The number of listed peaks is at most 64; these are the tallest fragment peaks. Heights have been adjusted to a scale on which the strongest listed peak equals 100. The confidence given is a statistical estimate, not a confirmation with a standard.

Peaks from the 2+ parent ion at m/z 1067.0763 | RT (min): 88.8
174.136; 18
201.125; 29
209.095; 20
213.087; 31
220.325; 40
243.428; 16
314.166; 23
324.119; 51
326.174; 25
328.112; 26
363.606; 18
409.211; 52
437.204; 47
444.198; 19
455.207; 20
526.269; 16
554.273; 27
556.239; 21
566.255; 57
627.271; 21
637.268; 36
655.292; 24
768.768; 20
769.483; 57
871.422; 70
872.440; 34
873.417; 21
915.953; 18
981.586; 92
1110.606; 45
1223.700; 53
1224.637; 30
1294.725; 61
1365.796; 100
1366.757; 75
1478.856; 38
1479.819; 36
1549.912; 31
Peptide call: EPDLEAIAALEPDLIIASPR
Certainty: 90%
Runners-up: none close
PTMs: none
Error: +0.7 ppm
Bonds covered: 9 of 19
Protein match: Iron-compound ABC transporter, iron-compound-binding protein (SP_1872, A0A0H2URK5)
Location: 107-126
Measured neutral mass: 2132.138 Da
Residues whose order the peaks leave open: E1-L4, P12-D13, L14-R20
Fragment assignments:
174.136; 18 unassigned
201.125; 29 unassigned
209.095; 20 b2-H2O+
213.087; 31 PD internal
220.325; 40 unassigned
243.428; 16 unassigned
314.166; 23 unassigned
324.119; 51 b3-H2O+
326.174; 25 unassigned
328.112; 26 unassigned
363.606; 18 unassigned
409.211; 52 unassigned
437.204; 47 b4-H2O+
444.198; 19 unassigned
455.207; 20 b4+
526.269; 16 unassigned
554.273; 27 unassigned
556.239; 21 unassigned
566.255; 57 b5-H2O+
627.271; 21 unassigned
637.268; 36 unassigned
655.292; 24 b6+
768.768; 20 unassigned
769.483; 57 y7+
871.422; 70 unassigned
872.440; 34 unassigned
873.417; 21 unassigned
915.953; 18 unassigned
981.586; 92 y9+
1110.606; 45 y10+
1223.700; 53 y11+
1224.637; 30 unassigned
1294.725; 61 y12+
1365.796; 100 y13+
1366.757; 75 unassigned
1478.856; 38 y14+
1479.819; 36 unassigned
1549.912; 31 y15+

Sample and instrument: The biological source of the sample is Streptococcus pneumoniae TIGR4. Sample details: strain: TIGR4; material: purified 70S ribosome; extract: in-gel trypsin digest, three gel slices. Enzymatic digestion was performed using trypsin. Analysis was carried out on Q Exactive HF.